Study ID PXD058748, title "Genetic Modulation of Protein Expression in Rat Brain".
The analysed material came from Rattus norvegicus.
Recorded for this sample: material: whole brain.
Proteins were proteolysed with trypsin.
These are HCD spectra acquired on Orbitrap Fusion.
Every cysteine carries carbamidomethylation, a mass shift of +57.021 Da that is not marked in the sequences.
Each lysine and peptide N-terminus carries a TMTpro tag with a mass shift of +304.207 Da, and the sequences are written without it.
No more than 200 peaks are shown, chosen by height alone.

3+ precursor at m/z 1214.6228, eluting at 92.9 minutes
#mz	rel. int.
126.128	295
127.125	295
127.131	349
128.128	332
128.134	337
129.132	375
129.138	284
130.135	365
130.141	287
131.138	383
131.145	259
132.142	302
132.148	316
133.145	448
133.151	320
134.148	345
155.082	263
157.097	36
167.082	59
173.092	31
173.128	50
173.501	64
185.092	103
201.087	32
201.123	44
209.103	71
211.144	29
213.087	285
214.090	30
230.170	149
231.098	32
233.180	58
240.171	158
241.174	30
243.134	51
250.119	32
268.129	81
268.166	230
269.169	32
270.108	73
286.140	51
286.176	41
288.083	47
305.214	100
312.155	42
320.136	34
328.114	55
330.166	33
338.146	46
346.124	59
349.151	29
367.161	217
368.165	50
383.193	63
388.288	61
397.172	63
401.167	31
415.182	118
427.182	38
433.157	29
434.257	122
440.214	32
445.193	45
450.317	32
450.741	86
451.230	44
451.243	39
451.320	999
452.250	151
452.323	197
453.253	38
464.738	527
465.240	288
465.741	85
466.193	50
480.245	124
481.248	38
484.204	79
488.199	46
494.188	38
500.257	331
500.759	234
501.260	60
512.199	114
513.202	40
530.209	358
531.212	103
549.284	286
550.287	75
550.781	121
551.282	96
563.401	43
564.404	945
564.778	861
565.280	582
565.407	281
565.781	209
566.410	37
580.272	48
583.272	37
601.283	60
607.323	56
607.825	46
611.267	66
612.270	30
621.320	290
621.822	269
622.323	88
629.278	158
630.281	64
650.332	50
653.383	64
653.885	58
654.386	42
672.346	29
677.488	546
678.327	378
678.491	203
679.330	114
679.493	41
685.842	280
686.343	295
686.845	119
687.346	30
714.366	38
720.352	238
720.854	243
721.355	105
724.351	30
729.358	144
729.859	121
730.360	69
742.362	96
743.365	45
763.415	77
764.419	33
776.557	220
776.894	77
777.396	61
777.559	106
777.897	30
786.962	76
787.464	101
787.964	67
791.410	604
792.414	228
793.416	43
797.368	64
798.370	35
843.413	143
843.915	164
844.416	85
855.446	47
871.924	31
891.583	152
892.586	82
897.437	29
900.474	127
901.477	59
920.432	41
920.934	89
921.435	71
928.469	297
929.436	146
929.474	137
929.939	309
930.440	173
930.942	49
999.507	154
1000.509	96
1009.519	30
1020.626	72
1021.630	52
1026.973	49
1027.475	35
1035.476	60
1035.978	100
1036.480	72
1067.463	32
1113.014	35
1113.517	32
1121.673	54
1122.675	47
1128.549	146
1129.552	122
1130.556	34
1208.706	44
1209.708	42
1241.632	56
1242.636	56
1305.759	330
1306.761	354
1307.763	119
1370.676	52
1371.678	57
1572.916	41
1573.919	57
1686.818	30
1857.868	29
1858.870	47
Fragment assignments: 126.128 reporter, 127.125 reporter, 127.131 reporter, 128.128 reporter, 128.134 reporter, 129.132 reporter, 129.138 reporter, 130.135 reporter, 130.141 reporter, 131.138 reporter, 131.145 reporter, 132.142 reporter, 132.148 reporter, 133.145 reporter, 133.151 reporter, 134.148 reporter, 155.082 internal PG, 157.097 internal PS-CO, 167.082 internal PS-H2O, 173.092 internal AE-CO, 173.128 internal SL-CO, 185.092 internal PS, 201.087 internal AE, 201.123 internal SL, 209.103 internal HA, 211.144 internal LP, 213.087 internal DP, 214.090 internal DP M+1, 231.098 internal TE, 243.134 internal EL, 268.166 internal PGL, 269.169 internal PGL M+1, 270.108 internal GDP, 286.140 internal LDG, 288.083 internal DGD, 305.214 intact tag, 312.155 internal LES-H2O, 320.136 internal HAE-H2O, 328.114 internal DPD, 330.166 internal LES, 338.146 internal HAE, 346.124 internal TED, 367.161 internal PDPG, 368.165 internal PDPG M+1, 383.193 internal DPGL, 401.167 internal LDGD, 415.182 internal PSTE, 433.157 internal STED, 434.257 b1, 445.193 internal ESLD, 451.230 internal ELHA, 451.320 y1, 452.250 internal PGLPS, 452.323 y1 M+1, 453.253 internal PGLPS M+1, 464.738 b5(2+), 465.240 b5(2+) M+1, 465.741 b5(2+) M+2, 480.245 internal PDPGL, 481.248 internal PDPGL M+1, 500.257 b6(2+), 500.759 b6(2+) M+1, 501.260 b6(2+) M+2, 530.209 internal PSTED, 531.212 internal PSTED M+1, 549.284 b2, 550.287 b2 M+1, 564.404 y2, 564.778 b7(2+), 565.280 b7(2+) M+1, 565.407 y2 M+1, 565.781 b7(2+) M+2, 566.410 y2 M+2, 621.320 b8(2+), 621.822 b8(2+) M+1, 622.323 b8(2+) M+2, 629.278 internal PSTEDV, 630.281 internal PSTEDV M+1, 650.332 a3, 653.383 y9(2+), 653.885 y9(2+) M+1, 654.386 y9(2+) M+2, 677.488 y3, 678.327 b3, 678.491 y3 M+1, 679.330 b3 M+1, 679.493 y3 M+2, 685.842 b9(2+), 686.343 b9(2+) M+1, 686.845 b9(2+) M+2, 687.346 b9(2+) M+3, 720.352 b10-H2O(2+), 720.854 b10-H2O(2+) M+1, 721.355 b10-H2O(2+) M+2, 729.358 b10(2+), 729.859 b10(2+) M+1, 730.360 b10(2+) M+2, 763.415 a4, 764.419 a4 M+1, 776.557 y4, 777.559 y4 M+1, 786.962 y12(2+), 787.464 y12(2+) M+1, 787.964 y12(2+) M+2, 791.410 b4, 792.414 b4 M+1, 793.416 b4 M+2, 843.413 b12(2+), 843.915 b12(2+) M+1, 844.416 b12(2+) M+2, 871.924 b13(2+), 891.583 y5, 892.586 y5 M+1, 900.474 a5, 901.477 a5 M+1, 920.432 b14-H2O(2+), 920.934 b14-H2O(2+) M+1, 921.435 b14-H2O(2+) M+2, 928.469 b5, 929.436 b14(2+), 929.474 b5 M+1, 929.939 b14(2+) M+1, 930.440 b14(2+) M+2, 930.942 b14(2+) M+3, 999.507 b6, 1000.509 b6 M+1, 1020.626 y6, 1021.630 y6 M+1, 1035.476 b16(2+), 1035.978 b16(2+) M+1, 1036.480 b16(2+) M+2, 1121.673 y7, 1122.675 y7 M+1, 1128.549 b7, 1129.552 b7 M+1, 1130.556 b7 M+2, 1208.706 y8, 1209.708 y8 M+1, 1241.632 b8, 1242.636 b8 M+1, 1305.759 y9, 1306.761 y9 M+1, 1307.763 y9 M+2, 1370.676 b9, 1371.678 b9 M+1, 1572.916 y12, 1573.919 y12 M+1, 1857.868 b14, 1858.870 b14 M+1
Best candidate: EDELHAELESLDGDPDPGLPSTEDVILK - 99%
Modified residues: only the fixed ones
Calculated monoisotopic mass: 3640.8493 Da
Error: -0.7 ppm
Share of listed intensity explained: 90%
Bonds covered: 23 of 27
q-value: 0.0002
From protein: ARF GTPase-activating protein GIT1 (Git1, Q9Z272)
Species: Rattus norvegicus
Measured neutral mass: 3640.847 Da
Residues the ladder does not order: L11-D12, P15-D16, P17-L19